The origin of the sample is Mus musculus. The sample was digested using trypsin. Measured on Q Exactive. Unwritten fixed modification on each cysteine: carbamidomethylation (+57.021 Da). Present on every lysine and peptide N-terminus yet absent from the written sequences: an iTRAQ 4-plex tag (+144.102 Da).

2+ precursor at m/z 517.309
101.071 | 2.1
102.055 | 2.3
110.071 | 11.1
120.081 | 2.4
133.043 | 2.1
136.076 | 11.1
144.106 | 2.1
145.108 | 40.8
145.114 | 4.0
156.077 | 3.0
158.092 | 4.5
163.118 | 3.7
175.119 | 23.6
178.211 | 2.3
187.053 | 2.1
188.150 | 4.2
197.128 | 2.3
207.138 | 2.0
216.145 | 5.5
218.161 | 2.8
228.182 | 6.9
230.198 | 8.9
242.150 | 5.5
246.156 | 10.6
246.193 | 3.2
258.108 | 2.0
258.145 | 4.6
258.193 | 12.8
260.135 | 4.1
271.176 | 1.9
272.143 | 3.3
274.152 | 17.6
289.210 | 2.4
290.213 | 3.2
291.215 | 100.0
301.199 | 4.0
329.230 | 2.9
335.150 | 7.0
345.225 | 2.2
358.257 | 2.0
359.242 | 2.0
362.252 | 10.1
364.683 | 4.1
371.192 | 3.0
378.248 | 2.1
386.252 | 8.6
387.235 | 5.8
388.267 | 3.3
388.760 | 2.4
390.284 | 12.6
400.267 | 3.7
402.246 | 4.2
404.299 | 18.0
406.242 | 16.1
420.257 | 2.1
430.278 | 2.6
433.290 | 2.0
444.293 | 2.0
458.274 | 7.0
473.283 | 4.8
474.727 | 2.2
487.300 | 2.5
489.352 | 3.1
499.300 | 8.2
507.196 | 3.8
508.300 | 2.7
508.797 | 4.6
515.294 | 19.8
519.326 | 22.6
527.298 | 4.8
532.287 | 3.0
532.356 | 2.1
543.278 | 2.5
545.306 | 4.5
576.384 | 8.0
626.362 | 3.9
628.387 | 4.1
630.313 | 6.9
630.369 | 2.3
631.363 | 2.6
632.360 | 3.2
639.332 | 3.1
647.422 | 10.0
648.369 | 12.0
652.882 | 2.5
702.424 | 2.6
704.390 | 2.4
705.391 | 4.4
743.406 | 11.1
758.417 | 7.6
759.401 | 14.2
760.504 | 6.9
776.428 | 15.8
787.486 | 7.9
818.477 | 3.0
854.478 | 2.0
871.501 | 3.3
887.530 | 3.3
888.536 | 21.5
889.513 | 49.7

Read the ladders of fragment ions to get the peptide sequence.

In neutral form, the 2+ precursor at m/z 517.309 has a mass of 1032.603 Da.

The y ladder begins at 19.018 (water plus a proton) and is read from the C-terminus:
y1 291.215: +272.197 = K(+144.10)
y2 404.299: +113.084 = L/I
y3 519.326: +115.027 = D
y ion 705.391: +186.065 = a gap that fits W, or A + D, or E + G (order open)
y ion 818.477: +113.086 = L/I
Interval from the last y ion to the full peptide (MH+): 215.13 = A with the terminal +144.10

b series, read from the N-terminus, starting from a proton (1.007):
b1 216.145: +215.138 = A with the terminal +144.10
b2 329.230: +113.085 = L/I
b3 400.267: +71.037 = A
b4 515.294: +115.027 = D
b6 743.406: +228.112 = a gap that fits D + L/I, or E + V, or M + P (order open)
Difference between MH+ less water and the last b ion: 272.19 = K(+144.10)

Matched peptide: ALADDIK. Calculated mass: 1032.606 Da. The masses do not tell L from I, so that choice is not read from the ladders.

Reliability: 0.95
Fragment ions: 145.11 [whole tag] | 188.15 [a1] | 216.15 [b1] | 291.22 [y1] | 329.23 [b2] | 400.27 [b3] | 404.30 [y2] | 487.30 [a4] | 508.30 [precursor-H2O++] | 508.80 [precursor-NH3++] | 515.29 [b4] | 519.33 [y3] | 705.39 [y5] | 743.41 [b6] | 818.48 [y6]